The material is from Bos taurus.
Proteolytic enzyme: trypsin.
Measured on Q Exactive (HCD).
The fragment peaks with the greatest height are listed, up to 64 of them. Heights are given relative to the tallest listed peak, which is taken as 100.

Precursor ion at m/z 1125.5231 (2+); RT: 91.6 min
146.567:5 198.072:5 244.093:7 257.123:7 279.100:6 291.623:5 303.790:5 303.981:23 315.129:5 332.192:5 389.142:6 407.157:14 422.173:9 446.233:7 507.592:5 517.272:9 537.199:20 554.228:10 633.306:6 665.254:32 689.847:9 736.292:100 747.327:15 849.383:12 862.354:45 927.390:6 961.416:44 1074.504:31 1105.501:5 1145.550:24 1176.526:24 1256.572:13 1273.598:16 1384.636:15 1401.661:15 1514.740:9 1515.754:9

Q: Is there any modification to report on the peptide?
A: Yes. On the peptide: cyclisation to pyroglutamate on the N-terminus.

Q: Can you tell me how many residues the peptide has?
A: The peptide has 20 residues.

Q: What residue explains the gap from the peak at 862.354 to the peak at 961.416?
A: The residue mass of valine (V) is 99.068, which matches the gap of 99.062.

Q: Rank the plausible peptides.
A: [-17.0265]-QFYDQALQQAIVDDDANNAK
How sure: firm, 99%
Other possibilities: nothing close

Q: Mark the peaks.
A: 332.192 -> y3; 446.233 -> y4; 517.272 -> y5; 747.327 -> y7; 862.354 -> y8; 961.416 -> y9; 1074.504 -> y10; 1145.550 -> y11; 1273.598 -> y12; 1401.661 -> y13; 1514.740 -> y14; 422.173 -> b3; 537.199 -> b4; 665.254 -> b5; 736.292 -> b6; 849.383 -> b7; 1105.501 -> b9; 1176.526 -> b10; 1256.572 -> y12-NH3; 1384.636 -> y13-NH3; 244.093 -> int(DQ); 257.123 -> int(QQ); 315.129 -> int(DQA); 407.157 -> int(YDQ); 554.228 -> int(FYDQ); 1515.754 -> y14 isotope